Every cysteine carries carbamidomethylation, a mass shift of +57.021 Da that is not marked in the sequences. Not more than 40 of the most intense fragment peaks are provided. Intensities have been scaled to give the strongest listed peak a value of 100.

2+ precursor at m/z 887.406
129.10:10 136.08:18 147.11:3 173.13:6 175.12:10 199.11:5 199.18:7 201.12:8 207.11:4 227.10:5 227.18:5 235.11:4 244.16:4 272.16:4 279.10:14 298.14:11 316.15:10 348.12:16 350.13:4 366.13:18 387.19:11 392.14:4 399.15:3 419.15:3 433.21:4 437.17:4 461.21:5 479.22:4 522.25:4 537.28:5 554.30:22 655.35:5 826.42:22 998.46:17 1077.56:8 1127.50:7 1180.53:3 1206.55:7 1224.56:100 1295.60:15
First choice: YDSLAPEGDGNTPGPQR - firm, 99%
PTMs: none
Molecular formula: C74H112N22O29
Calculated mass: 1772.7966 Da
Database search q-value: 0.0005
Measured neutral mass: 1772.797 Da
Ions assigned:
mz,ion
136.08,imm(Y)
173.13,internal-SL-28
175.12,y1
199.11,internal-TP
201.12,internal-SL
227.10,internal-PE
272.16,internal-SLA
279.10,b2
298.14,internal-APE
316.15,internal-DSL
348.12,b3-18
366.13,b3
387.19,internal-DSLA
399.15,internal-PEGD
461.21,b4-18
537.28,y5-17
554.30,y5
655.35,y6
826.42,y8
998.46,y10
1127.50,y11
1206.55,y12-18
1224.56,y12
1295.60,y13

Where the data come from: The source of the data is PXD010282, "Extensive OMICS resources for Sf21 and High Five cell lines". The study covers Spodoptera frugiperda and Trichoplusia ni. Recorded for this sample: strain: Sf21; material: cells; extract: tryptic peptides, high pH reversed-phase prefractionated; method: MaxQuant Andromeda peak list, HCD FTMS. Digest: trypsin. Where isotope peaks gave a fragment's charge, it was converted to its singly charged m/z.